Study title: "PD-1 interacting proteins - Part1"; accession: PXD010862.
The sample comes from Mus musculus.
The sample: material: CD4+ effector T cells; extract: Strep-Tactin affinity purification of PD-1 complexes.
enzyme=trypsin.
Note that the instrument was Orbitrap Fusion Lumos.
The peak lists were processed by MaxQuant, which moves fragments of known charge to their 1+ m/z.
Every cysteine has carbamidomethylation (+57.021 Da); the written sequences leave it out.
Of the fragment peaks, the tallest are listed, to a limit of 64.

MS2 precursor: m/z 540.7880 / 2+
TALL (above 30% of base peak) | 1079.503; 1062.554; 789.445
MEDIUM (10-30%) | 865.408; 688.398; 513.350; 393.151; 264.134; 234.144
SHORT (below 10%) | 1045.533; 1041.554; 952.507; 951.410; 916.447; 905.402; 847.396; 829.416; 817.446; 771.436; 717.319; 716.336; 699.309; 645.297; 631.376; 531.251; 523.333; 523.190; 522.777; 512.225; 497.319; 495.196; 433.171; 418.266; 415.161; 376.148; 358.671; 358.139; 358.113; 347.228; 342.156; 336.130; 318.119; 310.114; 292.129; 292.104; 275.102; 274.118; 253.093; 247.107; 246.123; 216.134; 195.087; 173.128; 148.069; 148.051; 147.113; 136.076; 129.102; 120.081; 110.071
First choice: QYTGVNAISK [99%]
Molecular formula: C47H77N13O16
Precursor error: +0.3 ppm
Backbone bonds with an ion: 8 of 9
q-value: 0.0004
Protein: Actin-related protein 3 (Actr3, Q99JY9)
Organism: Mus musculus
Precursor neutral mass: 1079.561 Da
Matched peaks:
| m/z | ion |
|---|---|
| 789.445 | y8 |
| 688.398 | y7 |
| 234.144 | y2 |
| 264.134 | a2 |
| 631.376 | y6 |
| 829.416 | b8-H2O |
| 433.171 | b4-NH3 |
| 716.336 | b7-H2O |
| 717.319 | b7-NH3 |
| 531.251 | b5-H2O |
| 376.148 | b3-NH3 |
| 952.507 | y9 |
| 129.102 | y1-H2O |
| 292.129 | b2 |
| 136.076 | immonium Y |
| 347.228 | y3 |
| 147.113 | y1 |
| 274.118 | b2-H2O |
| 418.266 | y4 |
| 275.102 | b2-NH3 |
| 645.297 | b6-H2O |
| 916.447 | b9-H2O |
| 771.436 | y8-H2O |
| 216.134 | y2-H2O |